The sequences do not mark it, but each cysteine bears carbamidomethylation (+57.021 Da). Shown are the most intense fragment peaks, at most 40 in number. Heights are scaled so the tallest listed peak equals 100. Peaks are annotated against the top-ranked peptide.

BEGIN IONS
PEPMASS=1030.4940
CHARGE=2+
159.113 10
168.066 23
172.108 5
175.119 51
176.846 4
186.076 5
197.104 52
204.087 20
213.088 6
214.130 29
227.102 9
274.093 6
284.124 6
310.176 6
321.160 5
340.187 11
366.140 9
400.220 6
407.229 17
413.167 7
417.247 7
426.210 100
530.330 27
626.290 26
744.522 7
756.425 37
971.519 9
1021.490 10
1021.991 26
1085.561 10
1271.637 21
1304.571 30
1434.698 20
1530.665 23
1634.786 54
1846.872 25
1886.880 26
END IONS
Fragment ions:
ion	m/z
y1 +R	175.119
y3 +LE	417.247
y4 +I	530.330
y6 +PE	756.425
y8 +SQ	971.519
y9 +N	1085.561
y10 +W	1271.637
y11 +Y	1434.698
y13 +AE	1634.786
y15 +PD	1846.872
b2 +GR	214.130
b4 +PD	426.210
b6 +AE	626.290
b11	1304.571
b13 +PE	1530.665
y3-NH3	400.220
b2-NH3	197.104
precursor-H2O^2+	1021.490
precursor-NH3^2+	1021.991
internal-PD	213.088
internal-PE	227.102
internal-PDA	284.124
internal-PEI	340.187
internal-PDAE	413.167
Peptide call: GRPDAEYWNSQPEILER
Assignment confidence: 99%
Could also be: nothing close
Modifications: none
Calculated monoisotopic mass: 2058.9759 Da
Error: -1.2 ppm
Intensity explained: 81%
Bond coverage: 10 of 16
Measured neutral mass: 2058.973 Da
Residues whose order the peaks leave open: G1-R2, P3-D4, A5-E6, S10-Q11, P12-E13, L15-E16

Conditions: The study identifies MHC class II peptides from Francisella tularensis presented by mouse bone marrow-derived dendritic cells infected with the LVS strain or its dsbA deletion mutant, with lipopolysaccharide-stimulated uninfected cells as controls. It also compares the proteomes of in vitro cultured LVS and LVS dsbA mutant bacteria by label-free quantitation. The peptides were measured without protease digestion. Tandem mass spectra were obtained on Q Exactive.